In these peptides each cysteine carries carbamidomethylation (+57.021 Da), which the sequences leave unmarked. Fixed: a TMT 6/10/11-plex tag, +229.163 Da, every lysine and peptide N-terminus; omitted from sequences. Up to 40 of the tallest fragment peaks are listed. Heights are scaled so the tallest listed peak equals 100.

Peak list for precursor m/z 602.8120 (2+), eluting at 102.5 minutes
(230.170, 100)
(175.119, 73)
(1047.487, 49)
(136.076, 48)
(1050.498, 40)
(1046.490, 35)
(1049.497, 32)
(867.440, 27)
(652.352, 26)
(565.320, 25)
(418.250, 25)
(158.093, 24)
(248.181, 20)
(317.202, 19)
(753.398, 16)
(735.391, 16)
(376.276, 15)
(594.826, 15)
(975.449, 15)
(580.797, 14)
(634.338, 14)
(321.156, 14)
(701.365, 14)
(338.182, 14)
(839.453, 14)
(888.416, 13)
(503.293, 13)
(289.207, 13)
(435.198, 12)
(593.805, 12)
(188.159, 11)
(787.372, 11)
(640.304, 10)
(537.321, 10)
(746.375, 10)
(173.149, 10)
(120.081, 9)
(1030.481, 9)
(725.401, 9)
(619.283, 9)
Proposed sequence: STFSTNYR
Est. probability: 0.99
Modifications: only the fixed ones
Error: +0.6 ppm
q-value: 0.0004
Neutral mass: 1203.609 Da
Assignments: y1 at 175.119 | y2 at 338.182 | y5 at 640.304 | y6 at 787.372 | y7 at 888.416 | b1 at 317.202 | b2 at 418.250 | b3 at 565.320 | b4 at 652.352 | b5 at 753.398 | b6 at 867.440 | y1-NH3 at 158.093 | y2-NH3 at 321.156 | y3-NH3 at 435.198 | b4-H2O at 634.338 | b5-H2O at 735.391 | a1 at 289.207 | a3 at 537.321 | a5 at 725.401 | precursor-H2O++ at 593.805 | immonium F at 120.081 | immonium Y at 136.076 | whole tag at 230.170

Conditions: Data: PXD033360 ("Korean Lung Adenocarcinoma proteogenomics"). The sample was obtained from Homo sapiens. Recorded for this sample: material: lung tissue; clinical group: never-smoker lung adenocarcinoma without EGFR or ALK alteration; extract: tryptic peptides, high-pH reversed-phase fraction, global proteome; fraction: 22. For digestion, trypsin was used. Measured on Q Exactive (HCD).